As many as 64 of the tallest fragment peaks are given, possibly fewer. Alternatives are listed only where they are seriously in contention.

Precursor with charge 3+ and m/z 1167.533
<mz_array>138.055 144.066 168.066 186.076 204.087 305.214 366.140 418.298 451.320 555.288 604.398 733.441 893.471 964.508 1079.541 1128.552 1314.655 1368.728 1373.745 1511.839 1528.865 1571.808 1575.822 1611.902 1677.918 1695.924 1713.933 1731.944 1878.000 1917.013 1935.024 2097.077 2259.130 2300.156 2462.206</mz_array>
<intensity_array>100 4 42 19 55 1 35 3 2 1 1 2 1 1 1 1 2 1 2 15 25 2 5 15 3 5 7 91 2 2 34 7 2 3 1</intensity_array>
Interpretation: (tmtpro)-LSVEC(cam)AN(HexNAc5Hex5Fuc1)K(tmtpro)
Estimated probability: 90%
Runners-up: none
Modifications: a TMTpro tag on the N-terminus, carbamidomethylation on C5, an N-glycan of composition HexNAc5Hex5Fuc1 on N7 and a TMTpro tag on K8
Elemental formula: C129[13C]14H240N18[15N]4O74S
Theoretical neutral mass: 3499.5765 Da
Protein: Synaptophysin (Syp, P07825)
Position in protein: 47-54
Protein's organism: Rattus norvegicus
Labelled peaks: 451.320 y1 | 418.298 b1 | 604.398 b3 | 733.441 b4 | 893.471 b5 | 964.508 b6 | 138.055 oxonium HexNAc fragment | 144.066 oxonium HexNAc fragment | 168.066 oxonium HexNAc-2H2O | 186.076 oxonium HexNAc-H2O | 204.087 oxonium HexNAc | 366.140 oxonium HexHexNAc | 1528.865 Y0 | 1731.944 Y1 | 1878.000 Y1+Fuc | 1935.024 Y2 | 2097.077 Y3 | 2259.130 Y4 | 305.214 whole tag

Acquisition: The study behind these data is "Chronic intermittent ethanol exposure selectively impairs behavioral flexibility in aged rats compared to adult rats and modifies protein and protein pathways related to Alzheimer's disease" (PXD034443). Organism(s): Rattus norvegicus. Digestion protease: trypsin. MS instrument: Q Exactive HF.